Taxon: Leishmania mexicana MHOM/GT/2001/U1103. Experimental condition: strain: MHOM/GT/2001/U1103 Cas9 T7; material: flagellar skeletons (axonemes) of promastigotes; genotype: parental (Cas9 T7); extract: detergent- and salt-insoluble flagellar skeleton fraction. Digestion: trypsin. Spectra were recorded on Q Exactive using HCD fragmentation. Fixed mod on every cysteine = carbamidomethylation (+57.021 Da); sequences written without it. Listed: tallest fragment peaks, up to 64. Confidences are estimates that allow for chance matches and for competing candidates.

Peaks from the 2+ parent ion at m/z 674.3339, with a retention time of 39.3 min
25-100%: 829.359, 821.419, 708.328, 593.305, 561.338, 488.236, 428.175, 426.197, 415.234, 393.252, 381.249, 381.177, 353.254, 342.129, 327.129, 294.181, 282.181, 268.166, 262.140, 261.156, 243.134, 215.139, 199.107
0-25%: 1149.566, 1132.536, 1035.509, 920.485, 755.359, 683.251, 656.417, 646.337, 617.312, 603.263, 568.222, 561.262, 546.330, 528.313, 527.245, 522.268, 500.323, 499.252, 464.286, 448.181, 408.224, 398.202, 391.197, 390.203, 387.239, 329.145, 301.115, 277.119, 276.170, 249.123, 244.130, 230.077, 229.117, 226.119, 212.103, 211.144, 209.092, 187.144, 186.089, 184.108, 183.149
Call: TPNDVIDANFNK
Estimated probability: 99%
Mods: none
Neutral mass: 1346.653 Da
Order not shown by the fragments: T1-P2, N11-K12
Matched peaks:
- 327.129: internal PND
- 708.328: y6
- 428.175: b4
- 821.419: y7
- 261.156: y2
- 593.305: y5
- 426.197: internal PNDV
- 199.107: b2
- 329.145: internal NDV
- 408.224: y3
- 527.245: b5
- 244.130: y2-NH3
- 522.268: y4
- 1035.509: y9
- 301.115: internal DAN
- 920.485: y8
- 391.197: y3-NH3
- 1149.566: y10
- 1132.536: y10-NH3
- 499.252: a5
- 448.181: internal DANF
- 755.359: b7